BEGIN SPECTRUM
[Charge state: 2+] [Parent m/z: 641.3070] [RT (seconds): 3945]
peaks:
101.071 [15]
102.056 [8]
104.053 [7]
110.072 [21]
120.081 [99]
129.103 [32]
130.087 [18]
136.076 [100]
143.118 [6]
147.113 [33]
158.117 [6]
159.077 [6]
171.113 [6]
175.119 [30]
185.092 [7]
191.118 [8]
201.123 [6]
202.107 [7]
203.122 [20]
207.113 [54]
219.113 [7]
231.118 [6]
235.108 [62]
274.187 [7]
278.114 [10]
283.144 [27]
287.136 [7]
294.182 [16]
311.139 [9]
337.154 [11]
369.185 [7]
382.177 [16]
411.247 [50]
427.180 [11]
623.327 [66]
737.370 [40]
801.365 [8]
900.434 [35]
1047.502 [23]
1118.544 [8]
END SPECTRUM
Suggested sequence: YAFYNPDHVR
Confidence: almost certain
Next best: -
PTMs: none
Calculated mass: 1280.5938 Da
Mass error: +4.4 ppm
Cleavages seen: 8 of 9
Protein: NADH dehydrogenase [ubiquinone] 1 alpha subcomplex subunit 6 (nuo-3, O18236)
Species: Caenorhabditis elegans
Order not shown by the fragments: P6-D7
Ion assignments:
mz,ion
175.119,y1 +R
274.187,y2 +V
411.247,y3 +H
623.327,y5 +PD
737.370,y6 +N
369.185,y6++
900.434,y7 +Y
1047.502,y8 +F
1118.544,y9 +A
235.108,b2 +YA
382.177,b3 +F
207.113,a2
191.118,int AF-CO
219.113,int AF
278.114,int YN
283.144,int FY-CO
311.139,int FY
110.072,immonium H
120.081,immonium F
136.076,immonium Y

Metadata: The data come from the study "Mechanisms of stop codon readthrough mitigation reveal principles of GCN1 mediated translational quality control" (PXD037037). Species listed for the study: Caenorhabditis elegans and Homo sapiens. Protein cleavage by trypsin. For these measurements the instrument was Q Exactive HF and fragmentation was done by HCD.